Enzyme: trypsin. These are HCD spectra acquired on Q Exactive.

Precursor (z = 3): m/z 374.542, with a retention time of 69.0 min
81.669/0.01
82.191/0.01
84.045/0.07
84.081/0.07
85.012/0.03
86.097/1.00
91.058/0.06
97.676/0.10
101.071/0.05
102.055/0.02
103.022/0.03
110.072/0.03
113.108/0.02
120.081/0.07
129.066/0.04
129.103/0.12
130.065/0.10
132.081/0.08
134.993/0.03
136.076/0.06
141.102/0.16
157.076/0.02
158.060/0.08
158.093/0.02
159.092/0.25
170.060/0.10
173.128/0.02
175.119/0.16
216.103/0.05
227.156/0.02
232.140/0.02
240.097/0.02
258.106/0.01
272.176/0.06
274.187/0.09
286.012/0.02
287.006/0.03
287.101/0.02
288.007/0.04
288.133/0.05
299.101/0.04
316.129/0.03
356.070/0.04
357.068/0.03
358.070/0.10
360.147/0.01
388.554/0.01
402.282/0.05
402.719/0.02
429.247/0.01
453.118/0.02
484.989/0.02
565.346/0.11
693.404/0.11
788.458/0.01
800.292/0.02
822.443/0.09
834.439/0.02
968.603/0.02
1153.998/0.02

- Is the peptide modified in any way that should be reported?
  The answer is no.

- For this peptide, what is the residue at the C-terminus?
  R = arginine.

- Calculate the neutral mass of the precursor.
  1120.604 Da, obtained as 3 × (m/z − 1.00728).

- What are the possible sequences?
  LWEQYKVR
Probability correct: 99%
Lower-ranked matches: none

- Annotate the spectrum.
  84.045 = Imm-E-H2O, 84.081 = Imm-K-NH3, 86.097 = Imm-L/I, 101.071 = Imm-Q, 102.055 = Imm-E, 136.076 = Imm-Y, 158.093 = y1-NH3+, 159.092 = Imm-W, 175.119 = y1+, 240.097 = int EQ-H2O, 258.106 = int EQ, 272.176 = a2+, 274.187 = y2+, 288.133 = int WE-CO, 316.129 = int WE, 402.282 = y3+, 402.719 = y6-H2O++, 565.346 = y4+, 693.404 = y5+, 822.443 = y6+

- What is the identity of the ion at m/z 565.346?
  For m/z 565.346, the assignment is y4+: the last 4 residues (YKVR), charge 1+.

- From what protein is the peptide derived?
  Uncharacterized protein (LtaPh_3028000, A0A640KTM2, Leishmania tarentolae), residues 135 to 142 (other genes whose proteins hold it: 3).